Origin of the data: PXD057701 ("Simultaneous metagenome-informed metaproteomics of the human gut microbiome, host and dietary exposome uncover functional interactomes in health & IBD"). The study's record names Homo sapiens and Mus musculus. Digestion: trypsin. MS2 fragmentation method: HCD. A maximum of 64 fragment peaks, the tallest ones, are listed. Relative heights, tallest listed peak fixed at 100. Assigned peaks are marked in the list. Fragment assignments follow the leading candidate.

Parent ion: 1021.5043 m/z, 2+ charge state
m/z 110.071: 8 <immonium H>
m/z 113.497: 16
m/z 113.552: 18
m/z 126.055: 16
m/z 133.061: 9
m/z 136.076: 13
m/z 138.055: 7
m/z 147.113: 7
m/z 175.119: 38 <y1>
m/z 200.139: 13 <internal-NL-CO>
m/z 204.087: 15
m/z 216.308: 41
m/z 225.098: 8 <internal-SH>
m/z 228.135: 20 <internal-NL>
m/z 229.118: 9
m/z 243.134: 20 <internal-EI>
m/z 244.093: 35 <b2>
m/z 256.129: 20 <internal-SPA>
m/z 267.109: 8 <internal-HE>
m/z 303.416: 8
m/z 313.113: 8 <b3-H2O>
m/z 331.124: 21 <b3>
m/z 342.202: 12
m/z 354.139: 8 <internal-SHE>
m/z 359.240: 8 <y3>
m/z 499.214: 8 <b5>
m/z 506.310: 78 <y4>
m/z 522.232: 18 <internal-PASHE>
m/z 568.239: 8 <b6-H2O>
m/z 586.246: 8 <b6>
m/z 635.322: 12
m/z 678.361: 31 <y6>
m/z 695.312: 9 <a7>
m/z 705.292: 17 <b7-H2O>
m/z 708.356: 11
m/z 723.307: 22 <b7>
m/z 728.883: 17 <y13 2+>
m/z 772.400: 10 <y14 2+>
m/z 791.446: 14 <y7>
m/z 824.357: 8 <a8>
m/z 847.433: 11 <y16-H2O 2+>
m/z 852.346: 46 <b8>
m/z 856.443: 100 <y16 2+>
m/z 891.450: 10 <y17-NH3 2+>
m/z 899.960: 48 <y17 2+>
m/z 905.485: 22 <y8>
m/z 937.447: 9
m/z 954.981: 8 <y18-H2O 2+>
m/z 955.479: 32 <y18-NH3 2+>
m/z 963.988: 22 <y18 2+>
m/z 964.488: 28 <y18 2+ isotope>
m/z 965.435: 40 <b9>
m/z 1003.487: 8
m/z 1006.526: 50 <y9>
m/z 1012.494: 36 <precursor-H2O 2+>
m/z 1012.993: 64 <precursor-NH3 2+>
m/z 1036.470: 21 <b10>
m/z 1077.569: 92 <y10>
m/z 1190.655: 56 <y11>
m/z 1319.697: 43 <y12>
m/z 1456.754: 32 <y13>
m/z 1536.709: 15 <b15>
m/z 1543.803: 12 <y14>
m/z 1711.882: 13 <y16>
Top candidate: DQSPASHEIATNLGDFALR
Estimated confidence: low, 50%
Runners-up: DQSPASHEIATNLGDFAIR (low, 50%)
The sequence fits with Ile and with Leu.
Observed mass: 2040.994 Da